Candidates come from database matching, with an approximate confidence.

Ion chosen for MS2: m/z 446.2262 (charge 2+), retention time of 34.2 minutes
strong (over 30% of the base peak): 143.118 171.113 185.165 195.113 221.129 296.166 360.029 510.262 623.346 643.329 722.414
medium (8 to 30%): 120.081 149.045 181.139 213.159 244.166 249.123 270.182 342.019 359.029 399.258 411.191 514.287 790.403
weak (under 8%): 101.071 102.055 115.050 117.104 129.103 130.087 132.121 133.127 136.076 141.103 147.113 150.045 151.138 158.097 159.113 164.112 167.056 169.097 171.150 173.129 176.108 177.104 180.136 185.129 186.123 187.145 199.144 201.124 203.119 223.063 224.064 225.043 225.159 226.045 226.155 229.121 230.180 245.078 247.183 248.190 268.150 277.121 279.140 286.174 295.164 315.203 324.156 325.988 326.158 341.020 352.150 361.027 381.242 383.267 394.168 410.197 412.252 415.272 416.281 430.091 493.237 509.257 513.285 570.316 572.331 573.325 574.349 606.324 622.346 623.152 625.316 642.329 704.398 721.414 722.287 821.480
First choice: TFEDITR[Label:13C(6)15N(4)] - 90%
Mods: a heavy SILAC label on R7
Formula: C32[13C]6H60N6[15N]4O14
Intensity explained: 17%
Cleavages seen: 6 of 6
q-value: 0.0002
Residues the ladder does not order: none
Peak labels:
102.055 → imm. E
120.081 → imm. F
185.129 → y1
221.129 → a2
249.123 → b2
286.174 → y2
381.242 → y3-H2O
399.258 → y3
514.287 → y4
625.316 → y5-H2O
643.329 → y5
790.403 → y6

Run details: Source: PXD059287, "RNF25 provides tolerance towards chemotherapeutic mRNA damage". Sampled organism(s): Homo sapiens. Conditions of this sample: strain: HAP1; material: cells; dose: 5 µM; time: 4 hours; extract: diGly (ubiquitin remnant) peptide enrichment. The enzyme used for digestion was trypsin. MS instrument: Q Exactive Plus | fragmentation: HCD.